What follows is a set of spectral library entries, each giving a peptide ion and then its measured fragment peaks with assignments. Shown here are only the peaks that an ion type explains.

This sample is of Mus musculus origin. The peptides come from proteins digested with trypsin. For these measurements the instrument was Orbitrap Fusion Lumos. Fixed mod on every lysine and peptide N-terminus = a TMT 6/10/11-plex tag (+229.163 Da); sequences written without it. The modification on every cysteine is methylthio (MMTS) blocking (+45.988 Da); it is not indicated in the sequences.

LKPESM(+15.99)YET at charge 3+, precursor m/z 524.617
• 102.055, 13 <y1-H2O>
• 120.065, 16 <y1>
• 136.075, 45 <immonium Y>
• 230.170, 11 <tag ion>
• 231.097, 16 <y2-H2O>
• 265.118, 4 <int. YE-CO>
• 293.113, 5 <int. YE>
• 343.254, 4 <b1>
• 350.759, 38 <b2 2+>
• 394.160, 3 <y3-H2O>
• 463.807, 39 <b4 2+>
• 498.317, 51 <b5-H2O 2+>
• 507.322, 72 <b5 2+>
• 518.613, 3 <precursor-H2O 3+>
• 571.835, 8 <b6-H2O 2+>
• 580.840, 100 <b6 2+>
• 662.372, 22 <b7 2+>
• 700.512, 3 <b2>
• 726.893, 7 <b8 2+>
• 1013.636, 3 <b5>
Confidence in the match: high, 99%

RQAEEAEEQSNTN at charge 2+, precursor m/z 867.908
• 133.061, 11 <y1>
• 216.098, 17 <y2-H2O>
• 217.082, 7 <y2-NH3>
• 230.170, 8 <tag ion>
• 234.108, 22 <y2>
• 386.271, 10 <b1>
• 457.748, 17 <b6 2+>
• 522.269, 38 <b7 2+>
• 568.341, 7 <b3-NH3>
• 585.367, 8 <b3>
• 586.790, 61 <b8 2+>
• 650.820, 63 <b9 2+>
• 685.331, 13 <b10-H2O 2+>
• 694.336, 19 <b10 2+>
• 697.383, 9 <b4-NH3>
• 714.409, 10 <b4>
• 742.351, 13 <b11-H2O 2+>
• 742.846, 17 <b11-NH3 2+>
• 751.357, 43 <b11 2+>
• 792.878, 8 <b12-H2O 2+>
• 793.361, 6 <b12-NH3 2+>
• 801.881, 14 <b12 2+>
• 815.455, 12 <a5>
• 826.425, 15 <b5-NH3>
• 843.451, 28 <b5>
• 858.900, 9 <precursor-H2O 2+>
• 859.394, 100 <precursor-NH3 2+>
• 886.492, 7 <a6>
• 897.461, 14 <b6-NH3>
• 914.488, 10 <b6>
• 1015.537, 16 <a7>
• 1026.506, 9 <b7-NH3>
• 1043.531, 31 <b7>
• 1144.576, 27 <a8>
• 1155.552, 15 <b8-NH3>
• 1172.574, 40 <b8>
• 1272.636, 21 <a9>
• 1283.605, 10 <b9-NH3>
• 1300.632, 24 <b9>
• 1359.667, 23 <a10>
• 1387.669, 10 <b10>
• 1501.703, 13 <b11>
Confidence in the match: high, 99%

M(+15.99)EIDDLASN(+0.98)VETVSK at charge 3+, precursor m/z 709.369
• 173.128, 4 <int. TV-CO>
• 187.107, 5 <int. VS>
• 201.123, 3 <int. TV>
• 203.066, 3 <int. SN(+0.98)>
• 213.086, 5 <int. ET-H2O>
• 215.102, 2 <int. N(+0.98)V>
• 229.118, 6 <int. ID>
• 230.170, 9 <tag ion>
• 231.061, 4 <int. DD>
• 231.097, 2 <int. ET>
• 256.092, 6 <int. ASN(+0.98)-H2O>
• 274.103, 4 <int. ASN(+0.98)>
• 302.134, 2 <int. SN(+0.98)V>
• 344.145, 3 <int. IDD>
• 376.275, 29 <y1>
• 377.205, 2 <b1>
• 431.177, 2 <int. SN(+0.98)VE>
• 442.250, 2 <b2-CH4SO>
• 445.297, 2 <y2-H2O>
• 463.307, 100 <y2>
• 506.248, 4 <b2>
• 555.334, 2 <b3-CH4SO>
• 562.376, 28 <y3>
• 619.332, 10 <b3>
• 663.424, 31 <y4>
• 670.361, 4 <b4-CH4SO>
• 734.359, 7 <b4>
• 774.456, 8 <y5-H2O>
• 785.387, 14 <b5-CH4SO>
• 792.466, 26 <y5>
• 849.385, 76 <b5>
• 891.533, 3 <y6>
• 898.471, 7 <b6-CH4SO>
• 962.469, 29 <b6>
• 969.508, 7 <b7-CH4SO>
• 1033.506, 14 <b7>
• 1056.540, 2 <b8-CH4SO>
• 1075.581, 2 <y8-H2O>
• 1093.593, 2 <y8>
• 1102.531, 2 <b8-H2O>
• 1120.538, 4 <b8>
• 1171.567, 13 <b9-CH4SO>
• 1217.554, 2 <b9-H2O>
• 1235.565, 21 <b9>
• 1236.568, 23 <b9 isotope>
• 1334.634, 3 <b10>
Confidence in the match: high, 99%